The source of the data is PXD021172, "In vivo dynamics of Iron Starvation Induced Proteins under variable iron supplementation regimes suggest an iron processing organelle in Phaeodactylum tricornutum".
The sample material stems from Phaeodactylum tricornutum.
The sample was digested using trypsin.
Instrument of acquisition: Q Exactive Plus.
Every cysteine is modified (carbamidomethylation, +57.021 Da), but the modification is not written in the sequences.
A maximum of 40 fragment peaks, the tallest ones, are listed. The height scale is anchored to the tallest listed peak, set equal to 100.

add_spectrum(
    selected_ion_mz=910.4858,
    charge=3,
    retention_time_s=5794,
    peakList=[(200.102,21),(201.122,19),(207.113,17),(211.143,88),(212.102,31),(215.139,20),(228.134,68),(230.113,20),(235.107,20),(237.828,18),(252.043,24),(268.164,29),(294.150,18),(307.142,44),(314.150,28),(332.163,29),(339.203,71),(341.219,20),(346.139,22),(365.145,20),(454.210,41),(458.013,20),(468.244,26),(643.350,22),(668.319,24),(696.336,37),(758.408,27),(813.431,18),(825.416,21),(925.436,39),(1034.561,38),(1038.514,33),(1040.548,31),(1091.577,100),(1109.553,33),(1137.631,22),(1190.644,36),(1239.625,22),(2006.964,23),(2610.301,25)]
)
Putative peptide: LNLVCQLAAGLPLQEALTQLEFCK
Match confidence: 90%
Chemical formula: C121H201N31O36S2
Calculated monoisotopic mass: 2728.4292 Da
Precursor error: +2.3 ppm
Backbone bonds with an ion: 9 of 23
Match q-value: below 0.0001
From protein: 50S ribosomal protein L22 (PTTT1_LOCUS33407, A0A8J9SQV9)
Position in protein: 21-44
Organism: Phaeodactylum tricornutum
Residues whose order the peaks leave open: L1-N2, V4-G10, L11-E15, T18-Q19, L20-E21, C23-K24
Peak labels: y9-H2O at 1091.58, internal PLQ at 339.20, b2 at 228.13, y2 at 307.14, y3 at 454.21, y7 at 925.44, y5 at 696.34, y9 at 1109.55, y8 at 1038.51, b10 at 1040.55, internal GLP at 268.16, internal PLQE at 468.24, internal AAG at 200.10, b3 at 341.22